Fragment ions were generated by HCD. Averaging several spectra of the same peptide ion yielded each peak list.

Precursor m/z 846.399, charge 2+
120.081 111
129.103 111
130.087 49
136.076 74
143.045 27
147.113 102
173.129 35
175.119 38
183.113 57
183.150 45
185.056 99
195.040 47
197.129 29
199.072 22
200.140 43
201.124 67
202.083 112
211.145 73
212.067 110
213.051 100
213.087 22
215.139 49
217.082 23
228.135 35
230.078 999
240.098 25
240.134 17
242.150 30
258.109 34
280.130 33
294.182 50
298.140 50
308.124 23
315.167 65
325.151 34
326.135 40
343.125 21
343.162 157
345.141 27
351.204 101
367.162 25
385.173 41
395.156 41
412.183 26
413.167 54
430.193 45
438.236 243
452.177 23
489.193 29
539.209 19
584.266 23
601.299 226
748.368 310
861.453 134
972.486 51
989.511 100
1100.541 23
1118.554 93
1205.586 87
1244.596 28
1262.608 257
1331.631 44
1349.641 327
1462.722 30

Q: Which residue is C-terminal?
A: Lysine (K)

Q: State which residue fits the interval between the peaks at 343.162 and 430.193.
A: The spacing comes out at 87.031. That corresponds to serine (S), residue mass 87.032.

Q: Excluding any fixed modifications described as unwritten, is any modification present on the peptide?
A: Nope.

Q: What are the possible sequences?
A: DNLSGSEQIFYSGFK
Match probability: 99%

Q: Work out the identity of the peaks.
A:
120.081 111 immonium F
129.103 111 y1-H2O
130.087 49 y1-NH3
136.076 74 immonium Y
143.045 27 ?
147.113 102 y1
173.129 35 internal-LS-CO
175.119 38 ?
183.113 57 internal-LS-H2O
183.150 45 ?
185.056 99 ?
195.040 47 ?
197.129 29 ?
199.072 22 internal-SE-H2O
200.140 43 internal-NL-CO
201.124 67 internal-LS
202.083 112 a2
211.145 73 ?
212.067 110 b2-H2O
213.051 100 b2-NH3
213.087 22 ?
215.139 49 ?
217.082 23 internal-SE
228.135 35 internal-NL
230.078 999 b2
240.098 25 internal-EQ-H2O
240.134 17 ?
242.150 30 internal-QI
258.109 34 internal-EQ
280.130 33 ?
294.182 50 y2
298.140 50 ?
308.124 23 internal-YSG
315.167 65 a3
325.151 34 b3-H2O
326.135 40 b3-NH3
343.125 21 ?
343.162 157 b3
345.141 27 internal-SEQ
351.204 101 y3
367.162 25 ?
385.173 41 ?
395.156 41 ?
412.183 26 b4-H2O
413.167 54 b4-NH3
430.193 45 b4
438.236 243 y4
452.177 23 ?
489.193 29 ?
539.209 19 ?
584.266 23 ?
601.299 226 y5
748.368 310 y6
861.453 134 y7
972.486 51 y8-NH3
989.511 100 y8
1100.541 23 y9-H2O
1118.554 93 y9
1205.586 87 y10
1244.596 28 y11-H2O
1262.608 257 y11
1331.631 44 y12-H2O
1349.641 327 y12
1462.722 30 y13